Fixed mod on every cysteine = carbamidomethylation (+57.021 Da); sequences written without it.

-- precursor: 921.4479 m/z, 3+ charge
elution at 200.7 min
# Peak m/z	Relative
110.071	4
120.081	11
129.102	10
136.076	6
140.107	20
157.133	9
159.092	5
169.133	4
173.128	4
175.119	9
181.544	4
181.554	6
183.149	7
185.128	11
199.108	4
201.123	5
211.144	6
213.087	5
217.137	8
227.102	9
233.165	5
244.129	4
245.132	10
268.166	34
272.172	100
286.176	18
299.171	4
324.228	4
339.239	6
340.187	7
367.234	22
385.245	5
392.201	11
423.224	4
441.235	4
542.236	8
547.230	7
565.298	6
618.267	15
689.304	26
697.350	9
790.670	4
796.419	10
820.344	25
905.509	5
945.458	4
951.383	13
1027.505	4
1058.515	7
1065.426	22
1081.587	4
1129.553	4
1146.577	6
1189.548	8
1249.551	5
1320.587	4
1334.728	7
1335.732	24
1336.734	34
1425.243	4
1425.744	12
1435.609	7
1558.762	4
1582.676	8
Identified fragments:
* 120.081 = imm F
* 157.133 = a2
* 173.128 = int. TV-CO
* 175.119 = y1
* 185.128 = b2
* 199.108 = int. PE-CO
* 201.123 = int. TV
* 213.087 = int. DP
* 227.102 = int. PE
* 268.166 = b3-H2O
* 272.172 = y2
* 286.176 = b3
* 299.171 = int. K[+56.0262]N
* 340.187 = int. PEL
* 367.234 = b4-H2O
* 385.245 = b4
* 441.235 = int. PELT
* 547.230 = y4
* 618.267 = y5
* 689.304 = y6
* 697.350 = int. PELTQQ
* 820.344 = y7
* 951.383 = y8
* 1065.426 = y9
* 1081.587 = b10
* 1189.548 = y20^2
* 1249.551 = y10
* 1320.587 = y11
* 1435.609 = y12
* 1582.676 = y13
Leading candidate: ALTVPELTQQVFDAK[+56.0262]NMMAACDPR (probable, 90%)
PTMs: propionylation on K15; Monoisotopic mass: 2761.3237 Da; Error: -0.7 ppm; Explained intensity: 61%; Bond coverage: 16 of 23; Protein's organism: Homo sapiens; Order taken from the database: A1-L2, P5-Q10, C21-D22

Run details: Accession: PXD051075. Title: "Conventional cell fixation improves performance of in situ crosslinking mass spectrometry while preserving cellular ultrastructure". Species listed for the study: Escherichia coli and Homo sapiens. Sample details: strain: A549; material: cells; treatment: no fixation; dose: 1 mM labeling reagent; time: 30 min labeling; medium: Ham's F-12K with 10% FBS. Protease: trypsin. The mass spectrometer used was Orbitrap Eclipse, with HCD as the fragmentation method.